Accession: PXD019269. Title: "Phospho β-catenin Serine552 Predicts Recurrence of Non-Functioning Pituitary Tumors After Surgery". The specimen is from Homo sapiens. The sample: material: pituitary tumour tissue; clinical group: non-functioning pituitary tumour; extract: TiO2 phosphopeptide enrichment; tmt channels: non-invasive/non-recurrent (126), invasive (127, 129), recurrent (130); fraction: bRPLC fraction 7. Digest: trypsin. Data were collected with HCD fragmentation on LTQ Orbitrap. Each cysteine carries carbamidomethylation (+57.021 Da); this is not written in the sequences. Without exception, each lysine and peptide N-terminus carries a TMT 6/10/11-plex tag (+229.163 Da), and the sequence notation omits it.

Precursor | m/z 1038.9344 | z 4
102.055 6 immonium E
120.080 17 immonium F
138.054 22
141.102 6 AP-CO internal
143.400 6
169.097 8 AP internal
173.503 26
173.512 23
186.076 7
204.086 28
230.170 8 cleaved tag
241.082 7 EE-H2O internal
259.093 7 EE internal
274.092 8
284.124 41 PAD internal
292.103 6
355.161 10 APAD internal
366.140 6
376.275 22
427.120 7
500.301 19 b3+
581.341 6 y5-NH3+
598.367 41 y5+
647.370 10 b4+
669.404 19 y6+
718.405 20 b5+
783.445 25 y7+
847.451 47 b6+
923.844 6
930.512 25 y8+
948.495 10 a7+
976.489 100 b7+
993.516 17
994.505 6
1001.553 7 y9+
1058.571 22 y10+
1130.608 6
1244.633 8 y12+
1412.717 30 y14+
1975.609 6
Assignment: GVNFAEEPMQS[Phospho]DS[Phospho]EDGEEEEAAPADAGAFNAPVINR
Posterior probability: 90%
Elemental formula: C165[13C]4H257N44[15N]O71P2S
Theoretical neutral mass: 4151.7184 Da
Share of listed intensity explained: 71%
Bond coverage: 13 of 35
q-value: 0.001
Protein's organism: Homo sapiens
Observed mass: 4151.708 Da
Order taken from the database: G1-N3, P8-A22, P23-A24, D25-A26, P32-R36